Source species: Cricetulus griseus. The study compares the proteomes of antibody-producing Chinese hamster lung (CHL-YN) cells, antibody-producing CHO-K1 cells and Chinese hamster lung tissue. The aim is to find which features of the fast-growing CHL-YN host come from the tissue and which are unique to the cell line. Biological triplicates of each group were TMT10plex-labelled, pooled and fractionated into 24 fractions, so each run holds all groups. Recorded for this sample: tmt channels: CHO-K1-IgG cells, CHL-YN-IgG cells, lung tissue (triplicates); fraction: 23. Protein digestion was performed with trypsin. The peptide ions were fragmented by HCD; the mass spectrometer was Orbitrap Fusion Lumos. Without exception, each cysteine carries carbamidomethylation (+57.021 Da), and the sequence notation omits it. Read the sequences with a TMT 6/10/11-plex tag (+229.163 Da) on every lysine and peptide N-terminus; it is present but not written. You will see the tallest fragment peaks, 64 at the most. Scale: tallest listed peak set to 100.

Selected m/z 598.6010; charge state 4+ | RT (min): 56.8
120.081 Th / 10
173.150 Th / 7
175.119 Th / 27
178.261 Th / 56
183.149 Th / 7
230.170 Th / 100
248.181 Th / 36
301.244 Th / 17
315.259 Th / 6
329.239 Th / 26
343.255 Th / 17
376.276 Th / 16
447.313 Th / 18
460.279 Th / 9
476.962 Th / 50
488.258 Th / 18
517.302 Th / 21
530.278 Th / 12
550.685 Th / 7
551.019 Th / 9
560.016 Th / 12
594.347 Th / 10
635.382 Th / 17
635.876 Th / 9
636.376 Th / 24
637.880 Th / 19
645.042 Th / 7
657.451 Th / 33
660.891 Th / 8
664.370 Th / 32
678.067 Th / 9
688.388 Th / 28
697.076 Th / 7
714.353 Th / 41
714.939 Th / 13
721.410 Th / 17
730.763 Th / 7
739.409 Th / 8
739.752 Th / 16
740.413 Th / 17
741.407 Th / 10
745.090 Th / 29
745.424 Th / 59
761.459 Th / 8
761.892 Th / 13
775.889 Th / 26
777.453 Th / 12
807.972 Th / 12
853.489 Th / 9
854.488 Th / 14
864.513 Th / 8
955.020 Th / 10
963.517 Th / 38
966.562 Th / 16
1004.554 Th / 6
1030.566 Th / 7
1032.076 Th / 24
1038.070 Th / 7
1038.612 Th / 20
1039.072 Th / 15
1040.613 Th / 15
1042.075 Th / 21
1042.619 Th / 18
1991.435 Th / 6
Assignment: VMGFLADKKPEQGQR
Match confidence: 99%
Close rivals: -
Mods: only the fixed ones; Monoisotopic mass: 2390.3713 Da; Precursor error: +1.5 ppm; Matched intensity: 49%; Bonds covered: 12 of 14; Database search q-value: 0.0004; Measured neutral mass: 2390.375 Da; Residues whose order the peaks leave open: A6-D7, P10-E11
Fragment annotation:
120.081 Th / 10 F immonium
173.150 Th / 7 unassigned
175.119 Th / 27 y1
178.261 Th / 56 unassigned
183.149 Th / 7 unassigned
230.170 Th / 100 tag ion
248.181 Th / 36 unassigned
301.244 Th / 17 a1
315.259 Th / 6 unassigned
329.239 Th / 26 b1
343.255 Th / 17 unassigned
376.276 Th / 16 unassigned
447.313 Th / 18 unassigned
460.279 Th / 9 b2
476.962 Th / 50 y8(3+)
488.258 Th / 18 y4
517.302 Th / 21 b3
530.278 Th / 12 unassigned
550.685 Th / 7 unassigned
551.019 Th / 9 unassigned
560.016 Th / 12 b9(3+)
594.347 Th / 10 parent-NH3(4+)
635.382 Th / 17 b11(3+)
635.876 Th / 9 unassigned
636.376 Th / 24 a4
637.880 Th / 19 unassigned
645.042 Th / 7 unassigned
657.451 Th / 33 unassigned
660.891 Th / 8 b8(2+)
664.370 Th / 32 b4
678.067 Th / 9 b12(3+)
688.388 Th / 28 y14(3+)
697.076 Th / 7 b13(3+)
714.353 Th / 41 y6
714.939 Th / 13 y8(2+)
721.410 Th / 17 unassigned
730.763 Th / 7 unassigned
739.409 Th / 8 unassigned
739.752 Th / 16 unassigned
740.413 Th / 17 unassigned
741.407 Th / 10 unassigned
745.090 Th / 29 unassigned
745.424 Th / 59 unassigned
761.459 Th / 8 unassigned
761.892 Th / 13 unassigned
775.889 Th / 26 unassigned
777.453 Th / 12 b5
807.972 Th / 12 y10(2+)
853.489 Th / 9 unassigned
854.488 Th / 14 unassigned
864.513 Th / 8 y11(2+)
955.020 Th / 10 unassigned
963.517 Th / 38 b7
966.562 Th / 16 y13(2+)
1004.554 Th / 6 unassigned
1030.566 Th / 7 unassigned
1032.076 Th / 24 y14(2+)
1038.070 Th / 7 unassigned
1038.612 Th / 20 unassigned
1039.072 Th / 15 unassigned
1040.613 Th / 15 unassigned
1042.075 Th / 21 unassigned
1042.619 Th / 18 unassigned
1991.435 Th / 6 unassigned